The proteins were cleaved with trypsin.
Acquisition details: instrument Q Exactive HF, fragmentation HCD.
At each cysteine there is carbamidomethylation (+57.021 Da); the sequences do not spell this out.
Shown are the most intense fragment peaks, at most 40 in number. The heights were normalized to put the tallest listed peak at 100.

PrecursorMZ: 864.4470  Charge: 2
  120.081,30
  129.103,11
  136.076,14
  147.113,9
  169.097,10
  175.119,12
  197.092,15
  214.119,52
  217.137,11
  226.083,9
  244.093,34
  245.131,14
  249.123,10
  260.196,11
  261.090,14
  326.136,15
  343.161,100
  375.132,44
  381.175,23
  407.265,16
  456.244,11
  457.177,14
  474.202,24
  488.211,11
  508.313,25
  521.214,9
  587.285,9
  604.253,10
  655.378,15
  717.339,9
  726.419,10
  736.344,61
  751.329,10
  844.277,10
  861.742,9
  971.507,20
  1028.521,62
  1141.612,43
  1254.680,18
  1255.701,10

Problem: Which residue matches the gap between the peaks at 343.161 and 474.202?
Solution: The spacing of 131.041 matches methionine (M), whose residue mass is 131.040.

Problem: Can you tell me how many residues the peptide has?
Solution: Peptide length = 16 residues.

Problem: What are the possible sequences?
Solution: VNEMIIGGGMAFTFLK
Confidence: 99%

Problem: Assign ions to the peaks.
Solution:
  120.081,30 immonium F
  129.103,11 y1-H2O
  136.076,14 n/a
  147.113,9 y1
  169.097,10 n/a
  175.119,12 n/a
  197.092,15 b2-NH3
  214.119,52 b2
  217.137,11 internal MI-CO
  226.083,9 internal NE-H2O
  244.093,34 internal NE
  245.131,14 internal MI
  249.123,10 internal FT
  260.196,11 y2
  261.090,14 internal EM
  326.136,15 b3-NH3
  343.161,100 b3
  375.132,44 internal NEM
  381.175,23 n/a
  407.265,16 y3
  456.244,11 n/a
  457.177,14 b4-NH3
  474.202,24 b4
  488.211,11 n/a
  508.313,25 y4
  521.214,9 n/a
  587.285,9 b5
  604.253,10 n/a
  655.378,15 y5
  717.339,9 n/a
  726.419,10 y6
  736.344,61 n/a
  751.329,10 n/a
  844.277,10 n/a
  861.742,9 n/a
  971.507,20 y9
  1028.521,62 y10
  1141.612,43 y11
  1254.680,18 n/a
  1255.701,10 n/a

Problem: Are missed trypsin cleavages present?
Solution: No missed cleavages.